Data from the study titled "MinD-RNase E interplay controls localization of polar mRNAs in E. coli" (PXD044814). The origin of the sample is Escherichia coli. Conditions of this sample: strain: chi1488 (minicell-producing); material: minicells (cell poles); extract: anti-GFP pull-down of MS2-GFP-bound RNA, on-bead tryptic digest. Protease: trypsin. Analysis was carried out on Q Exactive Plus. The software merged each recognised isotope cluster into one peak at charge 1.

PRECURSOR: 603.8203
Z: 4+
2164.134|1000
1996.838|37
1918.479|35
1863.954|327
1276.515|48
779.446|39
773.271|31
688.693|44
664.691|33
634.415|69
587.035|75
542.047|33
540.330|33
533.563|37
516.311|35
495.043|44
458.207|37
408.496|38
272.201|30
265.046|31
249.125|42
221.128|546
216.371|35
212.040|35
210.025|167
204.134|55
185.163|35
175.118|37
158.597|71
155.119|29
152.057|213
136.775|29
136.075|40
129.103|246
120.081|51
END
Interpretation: TFTAKPETVKRDWYVVDATGK [60%]
Identified fragments:
- 204.134: y2 +GK
- 1863.954: y16
- 664.691: y17^3 +K
- 2164.134: y19 +TA
- 249.125: b2 +TF
- 129.103: y1-18
- 221.128: a2
- 120.081: immonium F
- 136.075: immonium Y